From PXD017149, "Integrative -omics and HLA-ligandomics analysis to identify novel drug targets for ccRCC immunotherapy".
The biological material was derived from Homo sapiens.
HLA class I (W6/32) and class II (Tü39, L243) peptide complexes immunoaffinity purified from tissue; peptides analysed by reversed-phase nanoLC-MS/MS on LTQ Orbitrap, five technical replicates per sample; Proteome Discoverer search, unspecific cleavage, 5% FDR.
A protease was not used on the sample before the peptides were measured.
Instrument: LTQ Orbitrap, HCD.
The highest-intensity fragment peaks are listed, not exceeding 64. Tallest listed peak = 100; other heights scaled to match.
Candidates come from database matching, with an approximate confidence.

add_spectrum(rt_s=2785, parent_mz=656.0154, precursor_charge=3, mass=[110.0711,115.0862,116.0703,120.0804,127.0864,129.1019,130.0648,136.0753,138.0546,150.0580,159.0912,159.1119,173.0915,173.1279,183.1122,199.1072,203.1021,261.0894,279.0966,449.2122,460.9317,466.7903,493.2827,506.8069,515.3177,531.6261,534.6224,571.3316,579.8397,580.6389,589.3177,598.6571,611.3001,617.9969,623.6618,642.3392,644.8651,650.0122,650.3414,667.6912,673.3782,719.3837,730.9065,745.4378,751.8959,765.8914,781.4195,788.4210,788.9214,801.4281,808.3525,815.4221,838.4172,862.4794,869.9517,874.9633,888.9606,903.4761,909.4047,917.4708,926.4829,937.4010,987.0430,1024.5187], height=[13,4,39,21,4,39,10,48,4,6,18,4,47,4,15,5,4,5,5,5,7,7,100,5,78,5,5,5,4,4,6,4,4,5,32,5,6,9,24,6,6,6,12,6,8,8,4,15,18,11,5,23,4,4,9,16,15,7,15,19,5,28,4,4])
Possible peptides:
1. [Gln->pyro-Glu]-QVYDYREKRARVVFGP, very likely
Elemental formula: C90H136N26O24
Share of listed intensity explained: 56%
Protein: Major vault protein (MVP, Q14764)
Location: 469-484
Organism: Homo sapiens
Precursor neutral mass: 1965.024 Da
Labelled peaks: 116.0703 -> y1 | 120.0804 -> imm. F | 136.0753 -> imm. Y | 173.0915 -> y2 | 183.1122 -> a2 | 279.0966 -> int YD | 449.2122 -> int YRE | 506.8069 -> y9-NH3(2+) | 515.3177 -> y9(2+) | 531.6261 -> y13(3+) | 571.3316 -> y10-NH3(2+) | 579.8397 -> y10(2+) | 611.3001 -> b9(2+) | 650.0122 -> p-H2O(3+) | 650.3414 -> p-NH3(3+) | 730.9065 -> y12-NH3(2+) | 745.4378 -> y7 | 765.8914 -> b12-NH3(2+) | 788.4210 -> y13-NH3(2+) | 788.9214 -> y13-NH3(2+)+i | 808.3525 -> b6 | 815.4221 -> b13-NH3(2+) | 869.9517 -> y14-NH3(2+) | 888.9606 -> b14-NH3(2+) | 909.4047 -> a7 | 917.4708 -> b15-NH3(2+) | 937.4010 -> b7